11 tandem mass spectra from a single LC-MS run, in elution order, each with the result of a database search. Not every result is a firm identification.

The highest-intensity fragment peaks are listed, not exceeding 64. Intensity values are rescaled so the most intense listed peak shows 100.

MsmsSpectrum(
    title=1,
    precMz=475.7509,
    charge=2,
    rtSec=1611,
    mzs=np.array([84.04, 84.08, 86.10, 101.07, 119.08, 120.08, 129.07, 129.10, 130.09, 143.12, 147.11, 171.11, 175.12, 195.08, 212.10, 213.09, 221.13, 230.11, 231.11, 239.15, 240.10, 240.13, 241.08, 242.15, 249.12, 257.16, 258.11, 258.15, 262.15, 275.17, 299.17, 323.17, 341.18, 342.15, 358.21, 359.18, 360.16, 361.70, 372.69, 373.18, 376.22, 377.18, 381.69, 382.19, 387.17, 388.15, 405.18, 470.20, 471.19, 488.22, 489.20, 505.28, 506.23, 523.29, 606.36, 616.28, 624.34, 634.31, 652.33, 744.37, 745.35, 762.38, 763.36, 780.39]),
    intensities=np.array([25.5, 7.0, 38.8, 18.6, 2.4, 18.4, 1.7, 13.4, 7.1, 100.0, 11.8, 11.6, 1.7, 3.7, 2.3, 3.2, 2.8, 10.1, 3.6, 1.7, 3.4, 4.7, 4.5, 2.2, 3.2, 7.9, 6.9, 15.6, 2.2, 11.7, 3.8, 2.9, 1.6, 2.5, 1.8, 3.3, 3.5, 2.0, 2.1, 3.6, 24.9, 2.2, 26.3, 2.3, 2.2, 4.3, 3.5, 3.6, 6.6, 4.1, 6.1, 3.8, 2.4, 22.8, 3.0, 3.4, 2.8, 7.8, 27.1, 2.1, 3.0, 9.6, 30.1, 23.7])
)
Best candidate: GLQEFTQK (99%)
Identified fragments: 147.11 (y1 +K), 275.17 (y2 +Q), 376.22 (y3 +T), 523.29 (y4 +F), 262.15 (y4++), 652.33 (y5 +E), 780.39 (y6 +Q), 171.11 (b2 +GL), 299.17 (b3 +Q), 129.10 (y1-H2O), 130.09 (y1-NH3), 257.16 (y2-H2O), 258.15 (y2-NH3), 358.21 (y3-H2O), 505.28 (y4-H2O), 634.31 (y5-H2O), 762.38 (y6-H2O), 763.36 (y6-NH3), 381.69 (y6-H2O++), 382.19 (y6-NH3++), 143.12 (a2), 212.10 (int TQ-H2O), 221.13 (int FT-CO), 230.11 (int TQ), 231.11 (int FT-H2O), 240.10 (int QE-H2O), 242.15 (int LQ), 249.12 (int FT), 258.11 (int QE), 377.18 (int FTQ), 387.17 (int QEF-H2O), 405.18 (int QEF), 84.04 (immonium E-H2O), 84.08 (immonium K-NH3), 86.10 (immonium L/I), 101.07 (immonium Q), 120.08 (immonium F)

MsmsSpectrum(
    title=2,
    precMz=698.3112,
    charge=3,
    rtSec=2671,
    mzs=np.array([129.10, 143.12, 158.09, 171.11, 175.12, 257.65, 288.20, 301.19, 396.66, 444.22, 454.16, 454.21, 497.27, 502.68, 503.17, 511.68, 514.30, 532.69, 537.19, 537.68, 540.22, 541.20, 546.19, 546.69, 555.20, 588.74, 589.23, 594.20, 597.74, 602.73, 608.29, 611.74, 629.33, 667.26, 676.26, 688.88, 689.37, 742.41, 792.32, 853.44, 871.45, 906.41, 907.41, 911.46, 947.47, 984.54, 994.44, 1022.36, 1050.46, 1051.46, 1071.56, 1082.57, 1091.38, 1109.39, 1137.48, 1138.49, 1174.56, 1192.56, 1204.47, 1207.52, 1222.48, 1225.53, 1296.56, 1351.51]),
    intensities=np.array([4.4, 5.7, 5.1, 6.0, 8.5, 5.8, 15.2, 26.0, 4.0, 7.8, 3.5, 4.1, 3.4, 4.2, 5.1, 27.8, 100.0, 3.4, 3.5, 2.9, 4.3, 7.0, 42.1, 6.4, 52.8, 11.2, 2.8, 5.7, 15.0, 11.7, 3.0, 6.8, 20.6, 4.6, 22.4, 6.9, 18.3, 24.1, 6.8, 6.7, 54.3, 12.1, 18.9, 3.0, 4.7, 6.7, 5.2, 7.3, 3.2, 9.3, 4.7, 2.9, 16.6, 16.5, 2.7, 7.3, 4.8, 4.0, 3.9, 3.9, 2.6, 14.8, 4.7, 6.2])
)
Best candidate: SSNHNHDDDSIEIDPELR (99%)
Identified fragments: 175.12 (y1 +R), 288.20 (y2 +L), 514.30 (y4 +PE), 257.65 (y4++), 629.33 (y5 +D), 742.41 (y6 +I), 871.45 (y7 +E), 984.54 (y8 +I), 1071.56 (y9 +S), 540.22 (b5), 396.66 (b7++ +HD), 1022.36 (b9 +DD), 511.68 (b9++), 1109.39 (b10 +S), 555.20 (b10++), 1222.48 (b11 +I), 611.74 (b11++), 1351.51 (b12 +E), 676.26 (b12++), 158.09 (y1-NH3), 497.27 (y4-NH3), 853.44 (y7-H2O), 994.44 (y17-H2O++), 502.68 (b9-H2O++), 503.17 (b9-NH3++), 1091.38 (b10-H2O), 546.19 (b10-H2O++), 546.69 (b10-NH3++), 1204.47 (b11-H2O), 602.73 (b11-H2O++), 667.26 (b12-H2O++)

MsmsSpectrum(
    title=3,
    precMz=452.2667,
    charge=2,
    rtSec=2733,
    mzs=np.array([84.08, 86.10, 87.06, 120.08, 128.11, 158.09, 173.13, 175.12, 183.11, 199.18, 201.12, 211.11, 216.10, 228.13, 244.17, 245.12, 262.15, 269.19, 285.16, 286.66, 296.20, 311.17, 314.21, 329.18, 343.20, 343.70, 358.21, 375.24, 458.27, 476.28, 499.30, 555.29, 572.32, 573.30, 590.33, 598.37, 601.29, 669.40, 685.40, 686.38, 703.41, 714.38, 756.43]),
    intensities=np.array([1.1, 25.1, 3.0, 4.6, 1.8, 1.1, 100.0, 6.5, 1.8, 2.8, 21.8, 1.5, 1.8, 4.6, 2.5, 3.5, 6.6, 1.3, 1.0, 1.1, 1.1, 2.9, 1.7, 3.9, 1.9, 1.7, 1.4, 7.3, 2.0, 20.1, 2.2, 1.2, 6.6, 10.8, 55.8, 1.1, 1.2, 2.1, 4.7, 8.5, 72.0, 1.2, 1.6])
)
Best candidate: SLLNTISR (99%)
Identified fragments: 175.12 (y1 +R), 262.15 (y2 +S), 375.24 (y3 +I), 476.28 (y4 +T), 590.33 (y5 +N), 703.41 (y6 +L), 201.12 (b2 +SL), 314.21 (b3 +L), 158.09 (y1-NH3), 245.12 (y2-NH3), 358.21 (y3-NH3), 458.27 (y4-H2O), 572.32 (y5-H2O), 573.30 (y5-NH3), 286.66 (y5-H2O++), 685.40 (y6-H2O), 686.38 (y6-NH3), 343.20 (y6-H2O++), 343.70 (y6-NH3++), 183.11 (b2-H2O), 296.20 (b3-H2O), 173.13 (a2), 216.10 (int NT), 228.13 (int LN), 311.17 (int LNT-H2O), 329.18 (int LNT), 86.10 (immonium L/I), 87.06 (immonium N)

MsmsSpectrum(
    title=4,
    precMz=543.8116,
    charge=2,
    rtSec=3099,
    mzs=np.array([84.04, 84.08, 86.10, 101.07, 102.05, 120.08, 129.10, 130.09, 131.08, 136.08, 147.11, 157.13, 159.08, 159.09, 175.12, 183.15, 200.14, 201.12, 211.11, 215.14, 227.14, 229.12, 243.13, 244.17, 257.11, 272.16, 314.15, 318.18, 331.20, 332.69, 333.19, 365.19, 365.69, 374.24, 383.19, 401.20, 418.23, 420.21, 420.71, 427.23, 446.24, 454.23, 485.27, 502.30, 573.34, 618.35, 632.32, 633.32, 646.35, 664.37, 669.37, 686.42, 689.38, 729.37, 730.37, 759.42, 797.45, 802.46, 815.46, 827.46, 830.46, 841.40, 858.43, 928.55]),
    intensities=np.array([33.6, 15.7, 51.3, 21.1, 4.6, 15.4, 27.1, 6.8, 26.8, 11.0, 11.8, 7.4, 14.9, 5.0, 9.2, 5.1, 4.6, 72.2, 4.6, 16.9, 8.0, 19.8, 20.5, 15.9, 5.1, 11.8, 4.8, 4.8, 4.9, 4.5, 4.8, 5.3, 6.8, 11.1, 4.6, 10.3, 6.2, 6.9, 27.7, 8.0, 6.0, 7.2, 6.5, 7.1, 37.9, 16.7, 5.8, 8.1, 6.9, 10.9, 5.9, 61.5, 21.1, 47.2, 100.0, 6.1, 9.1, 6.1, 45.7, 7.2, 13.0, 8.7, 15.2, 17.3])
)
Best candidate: SALELAQNIK (99%)
Identified fragments: 147.11 (y1 +K), 374.24 (y3 +NI), 502.30 (y4 +Q), 573.34 (y5 +A), 686.42 (y6 +L), 815.46 (y7 +E), 928.55 (y8 +L), 159.08 (b2 +SA), 272.16 (b3 +L), 401.20 (b4 +E), 129.10 (y1-H2O), 130.09 (y1-NH3), 485.27 (y4-NH3), 797.45 (y7-H2O), 383.19 (b4-H2O), 131.08 (a2), 244.17 (a3), 314.15 (int AQN), 427.23 (int LAQN), 84.04 (immonium E-H2O), 84.08 (immonium K-NH3), 86.10 (immonium L/I), 101.07 (immonium Q), 102.05 (immonium E)

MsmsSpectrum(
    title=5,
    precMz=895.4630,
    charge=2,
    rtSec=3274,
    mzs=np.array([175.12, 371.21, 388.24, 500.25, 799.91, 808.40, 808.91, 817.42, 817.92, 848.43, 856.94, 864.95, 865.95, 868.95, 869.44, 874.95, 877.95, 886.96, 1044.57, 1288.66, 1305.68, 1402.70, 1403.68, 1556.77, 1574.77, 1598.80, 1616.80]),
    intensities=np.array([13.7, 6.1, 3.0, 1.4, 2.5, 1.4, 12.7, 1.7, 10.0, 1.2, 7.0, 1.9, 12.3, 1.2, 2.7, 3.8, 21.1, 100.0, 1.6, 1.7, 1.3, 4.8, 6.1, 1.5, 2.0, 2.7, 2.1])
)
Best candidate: RVDELFSTIPEDGRR (90%)
Identified fragments: 175.12 (y1 +R), 388.24 (y3 +GR), 817.42 (y14++), 371.21 (b3 +RVD), 500.25 (b4 +E), 1402.70 (b12), 808.40 (b14++ +GR), 1616.80 (y14-NH3), 808.91 (y14-NH3++), 1598.80 (b14-NH3), 799.91 (b14-NH3++), 886.96 (precursor-NH3++)

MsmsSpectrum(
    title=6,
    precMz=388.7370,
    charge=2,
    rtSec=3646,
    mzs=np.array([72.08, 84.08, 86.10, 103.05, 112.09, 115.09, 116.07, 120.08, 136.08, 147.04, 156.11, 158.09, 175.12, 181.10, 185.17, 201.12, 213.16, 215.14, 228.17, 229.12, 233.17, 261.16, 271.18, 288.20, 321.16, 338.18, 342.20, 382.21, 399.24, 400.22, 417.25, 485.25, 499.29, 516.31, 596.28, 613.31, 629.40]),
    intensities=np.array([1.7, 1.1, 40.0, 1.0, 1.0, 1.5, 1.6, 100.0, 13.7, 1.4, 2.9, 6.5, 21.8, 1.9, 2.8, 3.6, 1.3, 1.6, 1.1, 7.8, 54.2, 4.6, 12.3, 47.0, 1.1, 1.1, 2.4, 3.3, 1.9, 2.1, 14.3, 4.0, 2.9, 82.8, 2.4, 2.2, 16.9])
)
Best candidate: VFLGNVK (35%)
Identified fragments: 417.25 (b4), 228.17 (y2-H2O), 400.22 (y4-NH3), 399.24 (b4-H2O), 72.08 (immonium V), 84.08 (immonium K-NH3), 86.10 (immonium L/I), 120.08 (immonium F)

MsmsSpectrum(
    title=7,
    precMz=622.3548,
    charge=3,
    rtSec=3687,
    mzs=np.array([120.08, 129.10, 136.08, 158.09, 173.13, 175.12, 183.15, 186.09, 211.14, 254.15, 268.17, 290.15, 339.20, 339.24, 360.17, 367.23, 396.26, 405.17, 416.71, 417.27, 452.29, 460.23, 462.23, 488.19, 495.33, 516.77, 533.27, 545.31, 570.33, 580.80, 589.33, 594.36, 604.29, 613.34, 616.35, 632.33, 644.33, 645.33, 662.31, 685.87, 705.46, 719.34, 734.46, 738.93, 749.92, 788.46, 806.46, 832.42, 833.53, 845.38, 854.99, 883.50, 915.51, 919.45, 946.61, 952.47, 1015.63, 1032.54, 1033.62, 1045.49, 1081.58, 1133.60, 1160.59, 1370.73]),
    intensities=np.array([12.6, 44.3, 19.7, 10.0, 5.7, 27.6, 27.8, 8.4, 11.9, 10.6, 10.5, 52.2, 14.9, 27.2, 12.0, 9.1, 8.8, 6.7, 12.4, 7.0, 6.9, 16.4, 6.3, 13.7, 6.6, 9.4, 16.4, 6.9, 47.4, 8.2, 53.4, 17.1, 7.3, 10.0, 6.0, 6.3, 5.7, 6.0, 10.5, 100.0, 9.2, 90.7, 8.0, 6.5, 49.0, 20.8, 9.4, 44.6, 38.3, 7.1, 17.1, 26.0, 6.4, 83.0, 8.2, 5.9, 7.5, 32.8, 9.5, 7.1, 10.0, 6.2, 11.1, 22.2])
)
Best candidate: VGPLKPLQISLGEKDDR (99%)
Identified fragments: 175.12 (y1 +R), 290.15 (y2 +D), 405.17 (y3 +D), 533.27 (y4 +K), 662.31 (y5 +E), 719.34 (y6 +G), 360.17 (y6++), 832.42 (y7 +L), 416.71 (y7++), 919.45 (y8 +S), 460.23 (y8++), 1032.54 (y9 +I), 516.77 (y9++), 1160.59 (y10 +Q), 580.80 (y10++), 1370.73 (y12 +PL), 685.87 (y12++), 749.92 (y13++ +K), 806.46 (y14++ +L), 854.99 (y15++ +P), 570.33 (y15+++), 883.50 (y16++ +G), 589.33 (y16+++), 254.15 (b3 +VGP), 367.23 (b4 +L), 495.33 (b5 +K), 705.46 (b7 +PL), 833.53 (b8 +Q), 417.27 (b8++), 946.61 (b9 +I), 788.46 (b15++), 158.09 (y1-NH3), 1015.63 (b10-H2O), 129.10 (a2), 339.24 (a4), 616.35 (precursor-H2O+++), 183.15 (int PL-CO), 211.14 (int PL), 268.17 (int GPL), 339.20 (int PLQ), 396.26 (int GPLK), 452.29 (int PLQI)

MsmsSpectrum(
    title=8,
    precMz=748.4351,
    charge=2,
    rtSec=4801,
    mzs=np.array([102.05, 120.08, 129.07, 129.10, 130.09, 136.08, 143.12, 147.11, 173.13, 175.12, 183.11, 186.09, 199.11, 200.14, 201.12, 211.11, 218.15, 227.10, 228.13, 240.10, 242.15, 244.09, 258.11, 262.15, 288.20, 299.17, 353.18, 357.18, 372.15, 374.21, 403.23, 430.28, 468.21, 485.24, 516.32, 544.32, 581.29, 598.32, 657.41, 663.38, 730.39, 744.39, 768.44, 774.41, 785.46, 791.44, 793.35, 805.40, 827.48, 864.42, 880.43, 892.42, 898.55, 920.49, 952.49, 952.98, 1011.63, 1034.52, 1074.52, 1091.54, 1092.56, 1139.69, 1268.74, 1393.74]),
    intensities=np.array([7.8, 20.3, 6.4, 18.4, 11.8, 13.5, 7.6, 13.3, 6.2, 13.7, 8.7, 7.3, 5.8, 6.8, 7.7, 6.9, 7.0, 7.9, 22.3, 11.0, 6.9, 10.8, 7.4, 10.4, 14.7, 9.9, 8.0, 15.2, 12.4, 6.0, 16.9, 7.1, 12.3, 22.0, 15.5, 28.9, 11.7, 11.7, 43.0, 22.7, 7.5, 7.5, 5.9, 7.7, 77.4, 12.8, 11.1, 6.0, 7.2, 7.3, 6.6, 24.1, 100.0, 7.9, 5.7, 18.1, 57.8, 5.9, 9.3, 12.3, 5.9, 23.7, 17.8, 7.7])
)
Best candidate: LNEQLLQINAALR (99%)
Identified fragments: 175.12 (y1 +R), 288.20 (y2 +L), 430.28 (y4 +AA), 544.32 (y5 +N), 657.41 (y6 +I), 785.46 (y7 +Q), 898.55 (y8 +L), 1011.63 (y9 +L), 1139.69 (y10 +Q), 1268.74 (y11 +E), 228.13 (b2 +LN), 357.18 (b3 +E), 485.24 (b4 +Q), 598.32 (b5 +L), 768.44 (y7-NH3), 211.11 (b2-NH3), 468.21 (b4-NH3), 581.29 (b5-NH3), 200.14 (a2), 186.09 (int NA), 240.10 (int EQ-H2O), 242.15 (int QL), 244.09 (int NE), 258.11 (int EQ), 299.17 (int INA), 372.15 (int NEQ), 102.05 (immonium E)

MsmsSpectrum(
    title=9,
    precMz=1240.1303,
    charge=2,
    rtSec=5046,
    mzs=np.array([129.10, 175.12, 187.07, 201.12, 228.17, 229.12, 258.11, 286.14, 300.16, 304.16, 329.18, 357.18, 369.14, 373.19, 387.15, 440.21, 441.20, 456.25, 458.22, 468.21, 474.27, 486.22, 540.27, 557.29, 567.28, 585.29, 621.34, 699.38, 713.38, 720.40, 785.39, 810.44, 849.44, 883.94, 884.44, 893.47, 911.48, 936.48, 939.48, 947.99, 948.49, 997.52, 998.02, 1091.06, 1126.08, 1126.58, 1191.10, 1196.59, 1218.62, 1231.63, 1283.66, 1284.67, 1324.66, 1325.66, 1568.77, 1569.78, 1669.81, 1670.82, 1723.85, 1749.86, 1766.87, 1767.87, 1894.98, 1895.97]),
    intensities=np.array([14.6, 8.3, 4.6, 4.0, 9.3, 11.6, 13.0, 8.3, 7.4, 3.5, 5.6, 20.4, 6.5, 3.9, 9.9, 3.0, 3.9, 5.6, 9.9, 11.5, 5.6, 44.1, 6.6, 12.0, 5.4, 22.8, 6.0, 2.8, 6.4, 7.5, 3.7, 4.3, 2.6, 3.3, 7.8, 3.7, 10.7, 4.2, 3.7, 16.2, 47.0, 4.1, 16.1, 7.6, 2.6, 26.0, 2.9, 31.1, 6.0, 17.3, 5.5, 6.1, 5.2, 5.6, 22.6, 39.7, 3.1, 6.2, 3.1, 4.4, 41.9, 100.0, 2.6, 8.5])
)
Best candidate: VEAGEVKPTPFQPYSEVFGIER (99%)
Identified fragments: 175.12 (y1 +R), 304.16 (y2 +E), 474.27 (y4 +GI), 621.34 (y5 +F), 720.40 (y6 +V), 849.44 (y7 +E), 936.48 (y8 +S), 1196.59 (y10 +PY), 1324.66 (y11 +Q), 1568.77 (y13 +PF), 1669.81 (y14 +T), 1766.87 (y15 +P), 883.94 (y15++), 1894.98 (y16 +K), 947.99 (y16++), 997.52 (y17++ +V), 1126.08 (y20++ +AGE), 229.12 (b2 +VE), 300.16 (b3 +A), 357.18 (b4 +G), 486.22 (b5 +E), 585.29 (b6 +V), 713.38 (b7 +K), 810.44 (b8 +P), 911.48 (b9 +T), 1283.66 (b12 +PFQ), 1749.86 (y15-NH3), 939.48 (y16-NH3++), 468.21 (b5-H2O), 567.28 (b6-H2O), 893.47 (b9-H2O), 201.12 (a2), 329.18 (a4), 458.22 (a5), 557.29 (a6), 1231.63 (precursor-NH3++), 187.07 (int GE), 228.17 (int VK), 258.11 (int EAG), 286.14 (int GEV), 373.19 (int PFQ), 387.15 (int EAGE), 1284.67 (b12 M+1), 1325.66 (y11 M+1), 1569.78 (y13 M+1)

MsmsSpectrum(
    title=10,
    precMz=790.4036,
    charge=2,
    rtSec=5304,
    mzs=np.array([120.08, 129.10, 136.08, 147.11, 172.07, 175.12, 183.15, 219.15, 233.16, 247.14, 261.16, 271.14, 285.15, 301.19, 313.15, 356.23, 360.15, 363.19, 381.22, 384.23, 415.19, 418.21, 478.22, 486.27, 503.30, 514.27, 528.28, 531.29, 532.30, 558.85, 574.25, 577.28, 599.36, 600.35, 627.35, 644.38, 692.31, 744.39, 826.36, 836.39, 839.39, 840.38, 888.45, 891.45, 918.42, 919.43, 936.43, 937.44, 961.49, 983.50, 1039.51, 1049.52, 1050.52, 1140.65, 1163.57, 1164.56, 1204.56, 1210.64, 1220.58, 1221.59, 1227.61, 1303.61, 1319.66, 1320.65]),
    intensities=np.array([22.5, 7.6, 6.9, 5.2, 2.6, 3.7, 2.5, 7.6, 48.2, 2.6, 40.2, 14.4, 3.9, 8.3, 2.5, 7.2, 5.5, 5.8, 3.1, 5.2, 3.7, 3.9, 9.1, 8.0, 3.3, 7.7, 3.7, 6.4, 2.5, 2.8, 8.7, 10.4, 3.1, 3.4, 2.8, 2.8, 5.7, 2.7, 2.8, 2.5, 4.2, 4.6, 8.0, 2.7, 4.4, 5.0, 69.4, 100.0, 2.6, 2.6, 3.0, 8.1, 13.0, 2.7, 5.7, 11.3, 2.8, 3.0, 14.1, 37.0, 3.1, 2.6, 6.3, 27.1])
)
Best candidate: IFVGNLPFDVDSEK (99%)
Identified fragments: 147.11 (y1 +K), 363.19 (y3 +SE), 478.22 (y4 +D), 577.28 (y5 +V), 692.31 (y6 +D), 839.39 (y7 +F), 936.43 (y8 +P), 1049.52 (y9 +L), 1163.57 (y10 +N), 1220.58 (y11 +G), 1319.66 (y12 +V), 261.16 (b2 +IF), 531.29 (b5 +VGN), 644.38 (b6 +L), 129.10 (y1-H2O), 918.42 (y8-H2O), 514.27 (b5-NH3), 627.35 (b6-NH3), 233.16 (a2), 503.30 (a5), 172.07 (int GN), 219.15 (int FV-CO), 247.14 (int FV), 271.14 (int VGN), 285.15 (int GNL), 360.15 (int PFD), 384.23 (int VGNL), 418.21 (int FVGN), 574.25 (int PFDVD), 120.08 (immonium F)

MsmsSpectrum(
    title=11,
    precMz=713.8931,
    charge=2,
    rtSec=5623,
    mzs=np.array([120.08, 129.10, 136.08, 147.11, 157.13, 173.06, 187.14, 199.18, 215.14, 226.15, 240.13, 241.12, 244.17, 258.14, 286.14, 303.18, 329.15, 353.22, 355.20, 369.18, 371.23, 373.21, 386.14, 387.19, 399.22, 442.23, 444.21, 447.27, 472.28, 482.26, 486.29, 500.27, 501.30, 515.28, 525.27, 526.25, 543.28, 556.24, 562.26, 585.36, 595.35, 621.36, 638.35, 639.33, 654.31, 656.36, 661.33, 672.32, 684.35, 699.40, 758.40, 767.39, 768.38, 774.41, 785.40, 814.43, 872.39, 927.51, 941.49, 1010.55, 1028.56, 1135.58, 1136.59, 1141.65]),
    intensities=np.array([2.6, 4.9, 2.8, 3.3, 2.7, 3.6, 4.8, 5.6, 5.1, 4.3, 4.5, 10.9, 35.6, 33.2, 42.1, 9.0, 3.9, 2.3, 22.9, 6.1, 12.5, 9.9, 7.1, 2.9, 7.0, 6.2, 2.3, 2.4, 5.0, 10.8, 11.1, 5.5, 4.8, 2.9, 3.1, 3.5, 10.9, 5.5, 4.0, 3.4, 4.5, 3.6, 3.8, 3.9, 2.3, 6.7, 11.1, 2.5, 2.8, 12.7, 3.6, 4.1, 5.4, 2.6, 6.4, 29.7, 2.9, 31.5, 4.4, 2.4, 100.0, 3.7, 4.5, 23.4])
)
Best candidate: ISEGIDNVLLPEK (75%); alternatively ISEGIDNVLLEPK (10%)
Identified fragments for the first candidate: 147.11 (y1 +K), 373.21 (y3 +PE), 486.29 (y4 +L), 927.51 (y8), 387.19 (b4), 500.27 (b5 +I), 941.49 (b9), 129.10 (y1-H2O), 258.14 (y2-H2O), 355.20 (y3-H2O), 369.18 (b4-H2O), 482.26 (b5-H2O), 472.28 (a5), 286.14 (int GID), 329.15 (int DNV), 442.23 (int IDNV)

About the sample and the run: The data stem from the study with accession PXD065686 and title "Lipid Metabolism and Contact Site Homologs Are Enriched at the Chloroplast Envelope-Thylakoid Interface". The sample was sourced from Lathyrus oleraceus. Experimental condition: material: chloroplast membrane fraction; extract: sucrose gradient membrane fraction, in-gel tryptic digest. Protein digestion was performed with trypsin. The instrument in this experiment was Orbitrap Eclipse.